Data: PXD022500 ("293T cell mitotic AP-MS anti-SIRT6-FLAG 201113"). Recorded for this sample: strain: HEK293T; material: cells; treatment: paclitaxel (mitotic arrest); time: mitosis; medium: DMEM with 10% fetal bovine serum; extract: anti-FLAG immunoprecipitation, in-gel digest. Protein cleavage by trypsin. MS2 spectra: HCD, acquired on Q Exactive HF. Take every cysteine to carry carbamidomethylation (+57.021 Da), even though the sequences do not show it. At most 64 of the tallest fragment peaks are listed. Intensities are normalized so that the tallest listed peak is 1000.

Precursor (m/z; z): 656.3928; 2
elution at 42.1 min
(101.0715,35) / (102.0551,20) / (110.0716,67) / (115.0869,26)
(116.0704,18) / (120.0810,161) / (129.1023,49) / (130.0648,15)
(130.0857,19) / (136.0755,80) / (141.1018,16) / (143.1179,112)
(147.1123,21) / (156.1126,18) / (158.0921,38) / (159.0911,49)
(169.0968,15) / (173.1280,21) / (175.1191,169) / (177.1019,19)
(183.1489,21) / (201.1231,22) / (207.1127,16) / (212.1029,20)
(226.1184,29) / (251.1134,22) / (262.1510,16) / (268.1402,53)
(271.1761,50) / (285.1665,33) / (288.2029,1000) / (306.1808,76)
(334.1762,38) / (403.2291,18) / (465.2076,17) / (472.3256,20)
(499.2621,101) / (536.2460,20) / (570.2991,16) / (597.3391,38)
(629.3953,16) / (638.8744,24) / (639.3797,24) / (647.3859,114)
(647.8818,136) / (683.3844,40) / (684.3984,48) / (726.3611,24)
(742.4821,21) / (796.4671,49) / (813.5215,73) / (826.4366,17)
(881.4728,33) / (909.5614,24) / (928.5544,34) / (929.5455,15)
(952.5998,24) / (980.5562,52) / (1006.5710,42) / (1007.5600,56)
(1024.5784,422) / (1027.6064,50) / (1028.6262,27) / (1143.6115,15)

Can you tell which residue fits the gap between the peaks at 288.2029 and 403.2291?
Spacing 115.0262 -> aspartate (D), residue mass 115.0269.

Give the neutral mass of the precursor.
1310.771 Da, where the mass equals 2 times (m/z − 1.00728).

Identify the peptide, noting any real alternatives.
QRVDALLLDLR (0.99)

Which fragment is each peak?
a_1 at 101.0715, y_1-NH3 at 158.0921, y_1 at 175.1191, b_2-NH3 at 268.1402, y_2-NH3 at 271.1761, b_2 at 285.1665, y_2 at 288.2029, y_3 at 403.2291, b_4 at 499.2621, b_5 at 570.2991, y_5 at 629.3953, precursor-H2O++ at 647.3859, precursor-NH3++ at 647.8818, b_6 at 683.3844, y_6 at 742.4821, b_7 at 796.4671, y_7 at 813.5215, y_8 at 928.5544, b_9-H2O at 1006.5710, b_9-NH3 at 1007.5600, b_9 at 1024.5784, y_9 at 1027.6064